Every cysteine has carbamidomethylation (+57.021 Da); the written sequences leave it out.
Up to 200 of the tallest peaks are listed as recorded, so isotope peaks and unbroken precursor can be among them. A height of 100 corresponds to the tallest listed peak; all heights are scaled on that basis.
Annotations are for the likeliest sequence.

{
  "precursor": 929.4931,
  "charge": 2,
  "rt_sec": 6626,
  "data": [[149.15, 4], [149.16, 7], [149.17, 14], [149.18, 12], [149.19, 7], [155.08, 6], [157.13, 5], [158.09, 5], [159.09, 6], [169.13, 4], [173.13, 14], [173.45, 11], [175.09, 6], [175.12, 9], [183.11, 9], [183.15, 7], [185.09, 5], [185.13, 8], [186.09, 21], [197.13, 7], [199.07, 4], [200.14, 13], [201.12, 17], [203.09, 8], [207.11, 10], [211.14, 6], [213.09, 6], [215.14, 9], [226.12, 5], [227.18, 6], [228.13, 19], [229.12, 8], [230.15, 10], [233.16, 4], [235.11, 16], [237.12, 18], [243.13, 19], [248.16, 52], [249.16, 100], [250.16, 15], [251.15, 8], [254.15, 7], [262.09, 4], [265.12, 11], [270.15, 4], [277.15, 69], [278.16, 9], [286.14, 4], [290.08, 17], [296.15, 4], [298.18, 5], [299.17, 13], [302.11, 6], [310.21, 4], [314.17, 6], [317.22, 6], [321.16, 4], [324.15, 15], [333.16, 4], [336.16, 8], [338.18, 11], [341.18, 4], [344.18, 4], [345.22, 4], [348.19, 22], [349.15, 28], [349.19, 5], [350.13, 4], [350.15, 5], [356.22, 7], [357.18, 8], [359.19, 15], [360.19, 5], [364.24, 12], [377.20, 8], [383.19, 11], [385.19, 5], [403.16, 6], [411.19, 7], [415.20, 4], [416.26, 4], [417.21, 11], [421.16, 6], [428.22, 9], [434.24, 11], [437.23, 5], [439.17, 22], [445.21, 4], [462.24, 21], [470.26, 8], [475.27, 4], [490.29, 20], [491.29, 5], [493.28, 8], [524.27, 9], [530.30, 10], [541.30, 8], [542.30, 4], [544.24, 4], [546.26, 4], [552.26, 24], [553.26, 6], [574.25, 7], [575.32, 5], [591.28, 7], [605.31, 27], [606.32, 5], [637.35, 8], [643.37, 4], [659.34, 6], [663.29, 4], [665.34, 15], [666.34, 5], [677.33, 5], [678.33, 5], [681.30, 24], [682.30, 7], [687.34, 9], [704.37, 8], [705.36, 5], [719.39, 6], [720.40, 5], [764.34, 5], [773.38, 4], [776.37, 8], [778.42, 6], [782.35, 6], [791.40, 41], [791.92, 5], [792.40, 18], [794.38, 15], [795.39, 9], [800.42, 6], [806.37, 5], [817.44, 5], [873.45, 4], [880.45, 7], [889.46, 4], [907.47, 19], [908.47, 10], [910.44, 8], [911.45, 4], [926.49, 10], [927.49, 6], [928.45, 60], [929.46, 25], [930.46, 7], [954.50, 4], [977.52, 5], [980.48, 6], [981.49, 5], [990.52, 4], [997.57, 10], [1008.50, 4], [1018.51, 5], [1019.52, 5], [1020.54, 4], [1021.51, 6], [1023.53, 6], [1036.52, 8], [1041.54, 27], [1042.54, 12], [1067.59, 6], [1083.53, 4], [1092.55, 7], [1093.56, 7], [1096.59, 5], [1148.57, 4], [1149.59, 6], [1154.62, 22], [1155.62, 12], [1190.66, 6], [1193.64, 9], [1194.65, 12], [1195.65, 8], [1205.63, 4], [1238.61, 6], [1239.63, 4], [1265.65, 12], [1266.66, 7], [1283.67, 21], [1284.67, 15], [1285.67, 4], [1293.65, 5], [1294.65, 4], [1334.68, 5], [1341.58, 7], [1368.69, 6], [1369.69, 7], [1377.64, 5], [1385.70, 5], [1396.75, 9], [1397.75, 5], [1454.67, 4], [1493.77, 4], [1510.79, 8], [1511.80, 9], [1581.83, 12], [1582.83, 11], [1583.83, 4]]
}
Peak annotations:
  248.16 y2 +TK
  377.20 y3 +E
  490.29 y4 +L
  605.31 y5 +D
  791.40 y6 +W
  1041.54 y8 +LH
  1154.62 y9 +L
  1283.67 y10 +E
  1396.75 y11 +L
  1510.79 y12 +N
  1581.83 y13 +A
  277.15 b2 +IY
  348.19 b3 +A
  462.24 b4 +N
  575.32 b5 +L
  704.37 b6 +E
  817.44 b7 +L
  1067.59 b9 +LH
  1368.69 b11 +WD
  230.15 y2-H2O
  359.19 y3-H2O
  773.38 y6-H2O
  910.44 y7-H2O
  1023.53 y8-H2O
  1265.65 y10-H2O
  1493.77 y12-NH3
  445.21 b4-NH3
  687.34 b6-NH3
  800.42 b7-NH3
  249.16 a2
  434.24 a4
  299.17 internal-ANL
  344.18 internal-LET
  349.15 internal-YAN
  356.22 internal-LEL
  357.18 internal-NLE
  364.24 internal-LLH
  415.20 internal-WDL
  428.22 internal-ANLE
  437.23 internal-LHW
  439.17 internal-HWD
  470.26 internal-NLEL
  493.28 internal-ELLH
  544.24 internal-WDLE
  552.26 internal-LHWD
  159.09 immonium W
  250.16 a2 M+1
  278.16 b2 M+1
  349.19 b3 M+1
  350.15 internal-YAN M+1
  360.19 y3-H2O M+1
  491.29 y4 M+1
  553.26 internal-LHWD M+1
  606.32 y5 M+1
  705.36 b6 M+1
  792.40 y6 M+1
  911.45 y7-H2O M+1
  1042.54 y8 M+1
  1155.62 y9 M+1
  1266.66 y10-H2O M+1
  1284.67 y10 M+1
  1285.67 y10 M+2
  1369.69 b11 M+1
  1397.75 y11 M+1
  1511.80 y12 M+1
  1582.83 y13 M+1
  1583.83 y13 M+2
Peptide call: IYANLELLHWDLETK
ID confidence: 99%
Not ruled out: nothing close
Modified residues: none
Monoisotopic mass: 1856.9672 Da
Backbone bonds with an ion: 11 of 14
Protein: Metal-dependent carboxypeptidase (taq, D5RE17)
Position in protein: 15-29
Protein's organism: Fusobacterium nucleatum
Observed mass: 1856.972 Da
Probable co-eluting peptide: TYALFNEDGSVKPVYSISPGLDYPGIGPEHAFLR/4 at m/z 928.22, with y1 175.12, b2 265.12, b3 336.16, y5 643.37, y8 926.49, y10 1096.59, y11 1193.64

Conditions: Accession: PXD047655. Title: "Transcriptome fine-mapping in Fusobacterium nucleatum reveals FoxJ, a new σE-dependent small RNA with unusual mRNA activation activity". The sample derives from Fusobacterium nucleatum subsp. nucleatum ATCC 23726. Conditions of this sample: strain: ATCC 23726; material: cells; genome: NZ_CP028109.1. The digesting enzyme was trypsin. The peptide ions were fragmented by HCD; the mass spectrometer was Orbitrap Fusion.